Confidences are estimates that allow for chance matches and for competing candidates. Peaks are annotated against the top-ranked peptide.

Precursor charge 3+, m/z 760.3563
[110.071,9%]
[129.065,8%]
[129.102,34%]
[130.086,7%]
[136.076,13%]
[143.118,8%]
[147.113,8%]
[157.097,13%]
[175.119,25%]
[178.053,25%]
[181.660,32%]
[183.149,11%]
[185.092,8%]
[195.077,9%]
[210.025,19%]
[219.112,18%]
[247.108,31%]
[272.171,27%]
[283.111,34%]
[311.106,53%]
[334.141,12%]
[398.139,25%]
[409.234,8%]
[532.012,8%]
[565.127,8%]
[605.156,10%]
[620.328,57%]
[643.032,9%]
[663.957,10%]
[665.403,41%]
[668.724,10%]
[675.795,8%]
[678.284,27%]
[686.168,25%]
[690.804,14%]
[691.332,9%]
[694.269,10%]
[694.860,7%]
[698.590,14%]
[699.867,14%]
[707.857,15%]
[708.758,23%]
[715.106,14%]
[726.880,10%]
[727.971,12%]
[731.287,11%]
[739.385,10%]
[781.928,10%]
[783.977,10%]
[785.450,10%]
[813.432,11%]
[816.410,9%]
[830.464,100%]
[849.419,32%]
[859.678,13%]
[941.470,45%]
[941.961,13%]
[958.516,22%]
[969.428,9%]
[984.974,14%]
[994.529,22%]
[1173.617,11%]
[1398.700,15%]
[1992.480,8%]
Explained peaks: 175.119 (y1), 272.171 (y2), 409.234 (y3), 620.328 (y5), 830.464 (y7), 958.516 (y8), 1173.617 (y10), 1398.700 (y13), 699.867 (y13²⁺), 849.419 (y16²⁺), 941.470 (y18²⁺), 984.974 (y19²⁺), 311.106 (b2), 398.139 (b3), 813.432 (y7-NH3), 247.108 (b2-CH4SO), 334.141 (b3-CH4SO), 283.111 (a2), 157.097 (internal SP-CO), 185.092 (internal SP), 110.071 (Imm-H), 136.076 (Imm-Y)
Match: M[Oxidation]YSPSPSDGPASQQPLPNHPR (very strong, 99%)
Modifications: oxidation on M1
Molecular formula: C97H147N29O33S
Backbone bonds with an ion: 11 of 20
Protein: Protein transport protein Sec16A (Sec16a, E9QAT4)
Position in protein: 1026-1046
Organism: Mus musculus
Observed mass: 2278.047 Da

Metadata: Material from Mus musculus was analysed. Experimental condition: material: keratinocytes; genotype: Cre-inducible TurboID-MAP3K1 transgenic. Proteolysis: trypsin. Note that the data were acquired on Orbitrap Eclipse with HCD fragmentation.